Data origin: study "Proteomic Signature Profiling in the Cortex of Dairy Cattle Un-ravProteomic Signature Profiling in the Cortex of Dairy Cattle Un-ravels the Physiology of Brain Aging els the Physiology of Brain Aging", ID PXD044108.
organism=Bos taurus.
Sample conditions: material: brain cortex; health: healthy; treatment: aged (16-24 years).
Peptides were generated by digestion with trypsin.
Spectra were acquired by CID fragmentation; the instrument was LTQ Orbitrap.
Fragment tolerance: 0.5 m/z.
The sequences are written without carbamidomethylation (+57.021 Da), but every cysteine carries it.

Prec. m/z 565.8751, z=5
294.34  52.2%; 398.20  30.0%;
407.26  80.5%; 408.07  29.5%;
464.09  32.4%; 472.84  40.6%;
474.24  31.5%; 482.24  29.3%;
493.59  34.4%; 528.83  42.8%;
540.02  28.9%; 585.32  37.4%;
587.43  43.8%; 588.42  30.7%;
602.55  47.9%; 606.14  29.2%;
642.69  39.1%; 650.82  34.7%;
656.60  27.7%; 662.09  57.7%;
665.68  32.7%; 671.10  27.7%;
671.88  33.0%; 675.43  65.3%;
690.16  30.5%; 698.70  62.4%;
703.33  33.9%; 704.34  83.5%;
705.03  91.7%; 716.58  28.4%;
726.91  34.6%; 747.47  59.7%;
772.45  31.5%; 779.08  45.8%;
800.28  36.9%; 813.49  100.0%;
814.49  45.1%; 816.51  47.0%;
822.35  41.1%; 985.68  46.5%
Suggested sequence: KSEEQIGETHETTKLETAPESHSEK
Reliability: probable
Not ruled out: none close
Modified residues: none
Elemental formula: C117H189N33O48
Monoisotopic mass: 2824.3363 Da
Mass error: +1.0 ppm
Backbone bonds with an ion: 9 of 24
Protein match: Ankyrin 2 (ANK2, A0AAA9T728)
Protein's organism: Bos taurus
Measured neutral mass: 2824.339 Da
Order taken from the database: K1-E4, I6-G7, T9-K14, L15-E16, T17-A18, S21-K25
Peak assignments:
294.34  52.2% = n/a; 398.20  30.0% = n/a;
407.26  80.5% = n/a; 408.07  29.5% = n/a;
464.09  32.4% = n/a; 472.84  40.6% = n/a;
474.24  31.5% = b4; 482.24  29.3% = y4-H2O;
493.59  34.4% = n/a; 528.83  42.8% = n/a;
540.02  28.9% = n/a; 585.32  37.4% = n/a;
587.43  43.8% = y5; 588.42  30.7% = n/a;
602.55  47.9% = b5; 606.14  29.2% = n/a;
642.69  39.1% = y17+++; 650.82  34.7% = n/a;
656.60  27.7% = n/a; 662.09  57.7% = n/a;
665.68  32.7% = n/a; 671.10  27.7% = n/a;
671.88  33.0% = n/a; 675.43  65.3% = n/a;
690.16  30.5% = n/a; 698.70  62.4% = n/a;
703.33  33.9% = n/a; 704.34  83.5% = n/a;
705.03  91.7% = n/a; 716.58  28.4% = y6;
726.91  34.6% = n/a; 747.47  59.7% = b20+++;
772.45  31.5% = b7; 779.08  45.8% = n/a;
800.28  36.9% = b14++; 813.49  100.0% = y7;
814.49  45.1% = y7 iso1; 816.51  47.0% = n/a;
822.35  41.1% = n/a; 985.68  46.5% = y9